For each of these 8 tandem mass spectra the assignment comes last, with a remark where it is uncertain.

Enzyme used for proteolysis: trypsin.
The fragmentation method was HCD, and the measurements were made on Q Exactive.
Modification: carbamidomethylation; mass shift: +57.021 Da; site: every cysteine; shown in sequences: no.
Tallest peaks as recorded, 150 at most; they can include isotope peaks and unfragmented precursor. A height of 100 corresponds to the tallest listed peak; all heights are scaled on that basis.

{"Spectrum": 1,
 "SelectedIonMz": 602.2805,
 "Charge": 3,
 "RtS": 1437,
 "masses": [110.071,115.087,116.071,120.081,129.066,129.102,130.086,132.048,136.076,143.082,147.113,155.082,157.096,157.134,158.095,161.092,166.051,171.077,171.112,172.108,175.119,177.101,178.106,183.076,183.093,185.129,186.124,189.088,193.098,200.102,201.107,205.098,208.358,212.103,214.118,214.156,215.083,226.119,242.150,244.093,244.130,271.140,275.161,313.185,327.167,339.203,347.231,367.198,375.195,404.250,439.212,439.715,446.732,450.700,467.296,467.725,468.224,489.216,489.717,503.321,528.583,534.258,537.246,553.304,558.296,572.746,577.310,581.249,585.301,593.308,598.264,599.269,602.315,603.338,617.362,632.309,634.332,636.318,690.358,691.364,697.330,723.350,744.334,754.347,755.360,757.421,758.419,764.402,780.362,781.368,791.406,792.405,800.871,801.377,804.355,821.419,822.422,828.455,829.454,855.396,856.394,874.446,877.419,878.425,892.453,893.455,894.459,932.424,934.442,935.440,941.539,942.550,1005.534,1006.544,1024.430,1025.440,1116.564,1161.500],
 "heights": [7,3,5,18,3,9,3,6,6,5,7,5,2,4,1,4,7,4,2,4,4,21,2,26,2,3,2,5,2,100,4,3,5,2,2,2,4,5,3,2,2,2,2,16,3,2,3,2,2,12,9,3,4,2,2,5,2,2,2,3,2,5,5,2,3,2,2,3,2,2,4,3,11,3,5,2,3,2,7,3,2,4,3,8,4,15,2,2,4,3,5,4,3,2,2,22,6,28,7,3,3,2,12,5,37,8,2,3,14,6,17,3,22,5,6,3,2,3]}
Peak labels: 147.113 [y1+], 375.195 [y3+], 632.309 [y5+], 804.355 [y7+], 1024.430 [y9+], 1161.500 [y10+], 581.249 [y10++], 800.871 [y14++], 205.098 [b2+], 129.102 [y1-H2O+], 130.086 [y1-NH3+], 244.130 [y2-NH3+], 572.746 [y10-NH3++], 177.101 [a2+], 110.071 [imm. H], 120.081 [imm. F], 136.076 [imm. Y], 178.106 [a2+ M+1], 801.377 [y14++ M+1], 1025.440 [y9+ M+1]
Putative IDs:
1) GFPQTLHGYGDEQNNK, leaning

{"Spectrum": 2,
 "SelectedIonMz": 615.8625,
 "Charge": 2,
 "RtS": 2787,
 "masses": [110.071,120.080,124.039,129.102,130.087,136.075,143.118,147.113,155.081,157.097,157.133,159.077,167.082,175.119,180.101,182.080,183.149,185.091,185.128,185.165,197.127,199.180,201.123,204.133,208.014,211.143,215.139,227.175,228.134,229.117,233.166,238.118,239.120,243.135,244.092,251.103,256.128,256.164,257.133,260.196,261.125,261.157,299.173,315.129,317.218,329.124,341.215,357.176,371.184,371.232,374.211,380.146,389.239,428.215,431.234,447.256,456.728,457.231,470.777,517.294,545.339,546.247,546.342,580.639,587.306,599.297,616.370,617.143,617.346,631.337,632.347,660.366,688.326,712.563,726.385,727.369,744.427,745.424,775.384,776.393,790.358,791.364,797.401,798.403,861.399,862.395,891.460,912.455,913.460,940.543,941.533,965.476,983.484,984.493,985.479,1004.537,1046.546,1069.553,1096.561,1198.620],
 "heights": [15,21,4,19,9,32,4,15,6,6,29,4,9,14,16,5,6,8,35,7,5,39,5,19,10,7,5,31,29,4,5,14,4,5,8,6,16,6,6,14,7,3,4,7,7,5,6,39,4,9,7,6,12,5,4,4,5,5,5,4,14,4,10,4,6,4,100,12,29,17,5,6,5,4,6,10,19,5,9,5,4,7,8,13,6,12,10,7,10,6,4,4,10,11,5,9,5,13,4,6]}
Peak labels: 147.113 [y1+], 204.133 [y2+], 317.218 [y3+], 631.337 [y6+], 744.427 [y7+], 891.460 [y8+], 1004.537 [y9+], 227.175 [b2+], 129.102 [y1-H2O+], 130.087 [y1-NH3+], 940.543 [y9-CH4SO+], 199.180 [a2+], 745.424 [y7+ M+1]
Putative IDs:
1) ILLM[+15.9949]LGQEIGK, fairly confident

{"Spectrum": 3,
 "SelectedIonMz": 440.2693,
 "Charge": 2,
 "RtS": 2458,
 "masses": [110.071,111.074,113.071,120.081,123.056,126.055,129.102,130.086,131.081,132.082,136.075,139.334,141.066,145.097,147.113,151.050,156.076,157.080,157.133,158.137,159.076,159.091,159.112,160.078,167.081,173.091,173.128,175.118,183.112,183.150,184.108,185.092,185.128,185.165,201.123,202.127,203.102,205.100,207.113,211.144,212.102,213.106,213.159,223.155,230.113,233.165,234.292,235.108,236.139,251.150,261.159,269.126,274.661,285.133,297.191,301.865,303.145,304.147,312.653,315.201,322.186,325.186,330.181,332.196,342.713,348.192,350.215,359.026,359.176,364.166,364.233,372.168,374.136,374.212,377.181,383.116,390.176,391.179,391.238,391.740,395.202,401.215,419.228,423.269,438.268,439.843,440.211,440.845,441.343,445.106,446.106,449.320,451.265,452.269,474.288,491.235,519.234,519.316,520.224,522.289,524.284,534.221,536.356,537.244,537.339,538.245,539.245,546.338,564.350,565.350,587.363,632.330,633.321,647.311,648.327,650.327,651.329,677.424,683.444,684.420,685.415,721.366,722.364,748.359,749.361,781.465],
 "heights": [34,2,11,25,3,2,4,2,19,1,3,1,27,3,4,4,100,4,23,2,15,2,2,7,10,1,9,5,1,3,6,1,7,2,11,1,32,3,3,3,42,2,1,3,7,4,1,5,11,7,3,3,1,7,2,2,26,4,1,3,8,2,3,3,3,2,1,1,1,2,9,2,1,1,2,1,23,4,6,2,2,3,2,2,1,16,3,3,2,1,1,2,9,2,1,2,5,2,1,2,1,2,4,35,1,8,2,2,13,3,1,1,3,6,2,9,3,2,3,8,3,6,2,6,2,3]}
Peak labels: no ion series assigned
Putative IDs: not identified

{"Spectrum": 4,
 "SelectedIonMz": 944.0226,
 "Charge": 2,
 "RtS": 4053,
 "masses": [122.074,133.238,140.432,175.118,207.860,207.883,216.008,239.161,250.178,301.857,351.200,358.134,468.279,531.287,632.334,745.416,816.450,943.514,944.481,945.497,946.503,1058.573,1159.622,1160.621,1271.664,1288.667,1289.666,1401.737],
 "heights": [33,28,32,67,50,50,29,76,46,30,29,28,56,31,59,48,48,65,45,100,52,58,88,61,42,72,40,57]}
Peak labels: 175.118 [y1+], 531.287 [y4+], 632.334 [y5+], 745.416 [y6+], 816.450 [y7+], 1058.573 [y9+], 1159.622 [y10+], 1288.667 [y11+], 1401.737 [y12+], 468.279 [b5-H2O+], 1160.621 [y10+ M+1], 1289.666 [y11+ M+1]
Putative IDs:
1) ATVTLLETLEALTEQVR, confident

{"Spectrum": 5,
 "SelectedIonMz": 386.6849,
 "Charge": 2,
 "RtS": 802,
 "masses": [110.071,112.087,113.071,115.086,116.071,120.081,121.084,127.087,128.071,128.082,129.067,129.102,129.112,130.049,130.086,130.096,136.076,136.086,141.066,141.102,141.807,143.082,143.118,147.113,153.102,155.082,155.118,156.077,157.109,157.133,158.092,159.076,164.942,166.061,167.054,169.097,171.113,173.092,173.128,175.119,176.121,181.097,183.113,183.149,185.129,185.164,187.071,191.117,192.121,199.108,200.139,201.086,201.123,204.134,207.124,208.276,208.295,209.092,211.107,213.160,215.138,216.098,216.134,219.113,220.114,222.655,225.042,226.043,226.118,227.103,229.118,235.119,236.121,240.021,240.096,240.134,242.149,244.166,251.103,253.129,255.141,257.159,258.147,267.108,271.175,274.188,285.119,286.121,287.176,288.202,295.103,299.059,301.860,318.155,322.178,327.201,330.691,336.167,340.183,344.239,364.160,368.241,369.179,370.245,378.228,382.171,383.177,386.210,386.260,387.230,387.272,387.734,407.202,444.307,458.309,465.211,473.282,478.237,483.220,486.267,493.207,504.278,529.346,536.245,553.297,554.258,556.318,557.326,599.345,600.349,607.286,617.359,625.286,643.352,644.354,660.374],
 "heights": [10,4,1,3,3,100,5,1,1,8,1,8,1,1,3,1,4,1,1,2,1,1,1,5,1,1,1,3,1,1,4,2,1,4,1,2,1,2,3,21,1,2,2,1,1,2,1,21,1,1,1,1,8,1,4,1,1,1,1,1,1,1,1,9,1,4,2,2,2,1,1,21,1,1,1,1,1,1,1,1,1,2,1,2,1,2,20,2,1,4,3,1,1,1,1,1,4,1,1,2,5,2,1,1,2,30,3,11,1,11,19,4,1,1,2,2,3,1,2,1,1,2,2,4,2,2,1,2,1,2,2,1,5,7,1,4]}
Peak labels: 285.119 [y2+], 382.171 [y3+], 483.220 [y4+], 554.258 [y5+], 625.286 [y6+], 219.113 [b2+], 130.049 [y1-H2O+], 267.108 [y2-H2O+], 364.160 [y3-H2O+], 465.211 [y4-H2O+], 536.245 [y5-H2O+], 607.286 [y6-H2O+], 191.117 [a2+], 115.086 [int(AA-CO)], 143.082 [int(AA)], 155.082 [int(AT-H2O)], 171.113 [int(TP-CO)], 173.092 [int(AT)], 181.097 [int(TP-H2O)], 199.108 [int(TP)], 207.124 [int(PH-CO)], 235.119 [int(PH)], 318.155 [int(TPH-H2O)], 336.167 [int(TPH)], 407.202 [int(ATPH)], 110.071 [imm. H], 120.081 [imm. F], 121.084 [imm. F M+1], 192.121 [a2+ M+1], 220.114 [b2+ M+1], 236.121 [int(PH) M+1], 286.121 [y2+ M+1], 383.177 [y3+ M+1]
Putative IDs:
1) FAATPHE, fairly confident

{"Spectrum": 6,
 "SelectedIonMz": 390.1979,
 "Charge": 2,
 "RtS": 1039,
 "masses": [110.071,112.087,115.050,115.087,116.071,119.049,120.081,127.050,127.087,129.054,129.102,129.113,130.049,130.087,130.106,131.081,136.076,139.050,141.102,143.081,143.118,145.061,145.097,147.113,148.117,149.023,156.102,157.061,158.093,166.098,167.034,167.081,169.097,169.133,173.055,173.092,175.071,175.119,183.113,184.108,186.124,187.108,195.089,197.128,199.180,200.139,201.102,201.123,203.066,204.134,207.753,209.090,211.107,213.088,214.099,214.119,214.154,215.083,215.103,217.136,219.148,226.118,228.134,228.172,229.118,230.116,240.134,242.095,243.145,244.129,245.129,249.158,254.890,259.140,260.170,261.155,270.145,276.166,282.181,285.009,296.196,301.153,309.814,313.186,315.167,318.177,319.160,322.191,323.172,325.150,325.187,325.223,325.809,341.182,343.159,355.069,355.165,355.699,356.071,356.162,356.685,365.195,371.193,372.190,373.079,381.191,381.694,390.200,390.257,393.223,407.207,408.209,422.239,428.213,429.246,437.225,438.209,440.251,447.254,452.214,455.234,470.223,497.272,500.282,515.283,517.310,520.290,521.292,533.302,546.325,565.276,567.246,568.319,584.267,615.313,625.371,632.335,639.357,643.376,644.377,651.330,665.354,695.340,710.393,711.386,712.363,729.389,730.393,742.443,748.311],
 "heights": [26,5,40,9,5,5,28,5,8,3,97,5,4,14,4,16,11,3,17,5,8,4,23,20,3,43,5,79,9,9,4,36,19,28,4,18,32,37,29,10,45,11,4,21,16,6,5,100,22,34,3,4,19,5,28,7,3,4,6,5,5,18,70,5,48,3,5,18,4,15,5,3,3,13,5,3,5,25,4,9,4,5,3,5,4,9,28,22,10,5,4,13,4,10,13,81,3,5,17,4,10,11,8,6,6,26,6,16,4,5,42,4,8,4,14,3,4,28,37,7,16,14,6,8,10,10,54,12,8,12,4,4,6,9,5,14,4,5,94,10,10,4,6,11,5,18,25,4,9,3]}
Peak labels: 147.113 [y1+], 204.134 [y2+], 261.155 [y3+], 318.177 [y4+], 129.102 [y1-H2O+], 130.087 [y1-NH3+], 186.124 [y2-H2O+], 187.108 [y2-NH3+], 243.145 [y3-H2O+], 244.129 [y3-NH3+], 301.153 [y4-NH3+], 381.191 [precursor-H2O++], 148.117 [y1+ M+1], 381.694 [precursor-H2O++ M+1]
Putative IDs:
1) KWM[+15.9949]GGGK, doubtful

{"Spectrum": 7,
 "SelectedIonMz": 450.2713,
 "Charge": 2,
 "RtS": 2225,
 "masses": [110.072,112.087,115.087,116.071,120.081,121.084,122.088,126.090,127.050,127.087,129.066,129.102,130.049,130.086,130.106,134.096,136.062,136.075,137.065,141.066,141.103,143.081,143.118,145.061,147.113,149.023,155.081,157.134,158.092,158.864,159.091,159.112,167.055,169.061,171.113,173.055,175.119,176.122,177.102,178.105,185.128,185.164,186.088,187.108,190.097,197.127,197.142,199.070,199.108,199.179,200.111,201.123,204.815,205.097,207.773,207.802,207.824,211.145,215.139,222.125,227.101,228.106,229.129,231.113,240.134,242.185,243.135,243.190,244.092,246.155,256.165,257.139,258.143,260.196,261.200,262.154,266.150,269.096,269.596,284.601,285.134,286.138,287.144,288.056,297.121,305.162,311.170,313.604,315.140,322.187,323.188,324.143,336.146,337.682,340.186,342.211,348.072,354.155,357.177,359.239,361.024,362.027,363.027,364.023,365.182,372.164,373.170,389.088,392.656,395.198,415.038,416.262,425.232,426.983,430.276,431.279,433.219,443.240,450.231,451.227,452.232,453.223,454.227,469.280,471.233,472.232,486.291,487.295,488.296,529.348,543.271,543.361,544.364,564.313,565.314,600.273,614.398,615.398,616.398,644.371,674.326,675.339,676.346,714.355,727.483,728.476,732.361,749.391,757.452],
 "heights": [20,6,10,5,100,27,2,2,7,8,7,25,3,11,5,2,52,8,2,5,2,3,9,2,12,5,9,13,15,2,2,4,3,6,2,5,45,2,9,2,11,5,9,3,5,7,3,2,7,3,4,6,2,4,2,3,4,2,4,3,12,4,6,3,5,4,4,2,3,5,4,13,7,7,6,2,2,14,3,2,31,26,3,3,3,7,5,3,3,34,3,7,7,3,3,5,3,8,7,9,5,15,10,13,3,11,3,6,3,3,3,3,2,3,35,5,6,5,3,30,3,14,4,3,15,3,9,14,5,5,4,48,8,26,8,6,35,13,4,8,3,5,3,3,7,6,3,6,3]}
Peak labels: 175.119 [y1+], 246.155 [y2+], 359.239 [y3+], 430.276 [y4+], 543.361 [y5+], 614.398 [y6+], 727.483 [y7+], 173.055 [b2+], 357.177 [b4+], 158.092 [y1-NH3+], 229.129 [y2-NH3+], 342.211 [y3-NH3+], 145.061 [a2+], 256.165 [int(ALA)], 112.087 [imm. R-NH3], 176.122 [y1+ M+1], 431.279 [y4+ M+1], 544.364 [y5+ M+1], 615.398 [y6+ M+1], 616.398 [y6+ M+2]
Putative IDs:
1) GDLALALAR, confident

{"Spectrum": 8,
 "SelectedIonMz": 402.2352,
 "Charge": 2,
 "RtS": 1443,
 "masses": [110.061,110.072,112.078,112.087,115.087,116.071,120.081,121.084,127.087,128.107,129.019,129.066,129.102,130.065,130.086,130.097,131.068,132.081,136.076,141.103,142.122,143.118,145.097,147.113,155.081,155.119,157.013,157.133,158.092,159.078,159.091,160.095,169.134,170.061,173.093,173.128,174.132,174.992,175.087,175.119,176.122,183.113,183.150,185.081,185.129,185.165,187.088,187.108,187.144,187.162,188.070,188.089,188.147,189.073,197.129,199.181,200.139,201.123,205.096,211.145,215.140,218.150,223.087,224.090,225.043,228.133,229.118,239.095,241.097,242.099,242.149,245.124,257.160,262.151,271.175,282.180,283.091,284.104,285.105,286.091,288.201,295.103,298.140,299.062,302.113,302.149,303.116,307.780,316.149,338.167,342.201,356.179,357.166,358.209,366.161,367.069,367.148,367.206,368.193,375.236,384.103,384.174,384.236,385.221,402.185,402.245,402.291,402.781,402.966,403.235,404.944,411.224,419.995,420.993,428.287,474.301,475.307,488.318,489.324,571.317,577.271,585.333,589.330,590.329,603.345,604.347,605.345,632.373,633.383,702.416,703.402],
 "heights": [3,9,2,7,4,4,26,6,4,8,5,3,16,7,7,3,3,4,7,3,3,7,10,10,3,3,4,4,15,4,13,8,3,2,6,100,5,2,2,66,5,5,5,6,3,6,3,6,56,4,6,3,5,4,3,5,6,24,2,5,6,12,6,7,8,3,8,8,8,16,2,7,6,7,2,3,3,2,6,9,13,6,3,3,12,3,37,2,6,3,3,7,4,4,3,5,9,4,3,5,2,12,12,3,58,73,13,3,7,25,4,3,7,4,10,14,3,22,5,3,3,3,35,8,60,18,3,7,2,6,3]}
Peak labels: 175.119 [y1+], 262.151 [y2+], 375.236 [y3+], 488.318 [y4+], 603.345 [y5+], 702.416 [y6+], 201.123 [b2+], 316.149 [b3+], 158.092 [y1-NH3+], 245.124 [y2-NH3+], 358.209 [y3-NH3+], 585.333 [y5-H2O+], 183.113 [b2-H2O+], 298.140 [b3-H2O+], 411.224 [b4-H2O+], 173.128 [a2+], 342.201 [int(DLI)], 112.087 [imm. R-NH3], 174.132 [a2+ M+1], 176.122 [y1+ M+1], 489.324 [y4+ M+1], 604.347 [y5+ M+1], 605.345 [y5+ M+2]
Putative IDs:
1) TVDLISR, fairly confident
2) TVDVTIR, doubtful
Different peptides fit this precursor.